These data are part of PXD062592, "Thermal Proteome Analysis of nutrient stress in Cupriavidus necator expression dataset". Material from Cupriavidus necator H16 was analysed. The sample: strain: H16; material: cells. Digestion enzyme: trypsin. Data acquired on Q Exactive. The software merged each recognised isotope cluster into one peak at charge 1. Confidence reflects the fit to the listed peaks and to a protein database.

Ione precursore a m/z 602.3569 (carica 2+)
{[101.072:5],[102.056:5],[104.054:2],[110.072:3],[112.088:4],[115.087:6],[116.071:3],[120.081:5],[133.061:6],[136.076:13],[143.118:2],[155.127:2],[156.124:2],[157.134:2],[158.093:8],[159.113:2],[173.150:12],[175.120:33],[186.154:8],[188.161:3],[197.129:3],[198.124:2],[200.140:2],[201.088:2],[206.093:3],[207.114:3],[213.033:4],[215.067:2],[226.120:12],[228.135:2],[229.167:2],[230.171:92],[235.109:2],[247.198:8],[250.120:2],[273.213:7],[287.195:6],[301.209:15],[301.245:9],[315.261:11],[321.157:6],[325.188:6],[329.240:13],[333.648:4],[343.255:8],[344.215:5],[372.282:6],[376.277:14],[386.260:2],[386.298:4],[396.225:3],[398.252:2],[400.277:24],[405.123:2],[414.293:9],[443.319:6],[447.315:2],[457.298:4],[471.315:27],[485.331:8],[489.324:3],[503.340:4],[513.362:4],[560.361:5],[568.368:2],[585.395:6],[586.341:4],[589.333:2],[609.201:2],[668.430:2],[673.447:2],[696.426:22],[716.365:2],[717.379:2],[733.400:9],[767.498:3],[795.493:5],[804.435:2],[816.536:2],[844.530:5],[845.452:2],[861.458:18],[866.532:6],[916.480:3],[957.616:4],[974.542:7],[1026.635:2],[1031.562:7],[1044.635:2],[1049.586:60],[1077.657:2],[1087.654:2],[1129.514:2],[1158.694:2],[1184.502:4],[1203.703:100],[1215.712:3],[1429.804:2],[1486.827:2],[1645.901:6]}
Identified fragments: {"175.120": "y1 +R", "733.400": "y6", "804.435": "y7 +A", "861.458": "y8 +G", "343.255": "b1 +[TMT6plex]-I", "400.277": "b2 +G", "471.315": "b3 +A", "568.368": "b4 +P", "696.426": "b5 +Q", "795.493": "b6 +V", "866.532": "b7 +A", "158.093": "y1-NH3", "321.157": "y2-NH3", "315.261": "a1", "372.282": "a2", "443.319": "a3", "668.430": "a5", "767.498": "a6", "1203.703": "precursor", "226.120": "int GAP", "325.188": "int PQV", "396.225": "int APQV", "101.072": "imm(Q)", "112.088": "imm(R-NH3)", "136.076": "imm(Y)", "230.171": "tag ion"}
Peptide: [TMT6plex]-IGAPQVAYR
Match confidence: 0.99
PTMs: a TMT 6/10/11-plex tag on the N-terminus | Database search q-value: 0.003 | Protein match: Elongation factor G (fusA, Q0K611) | Position in protein: 483-491 | Species: Cupriavidus necator | Specificity: one end was not made by the enzyme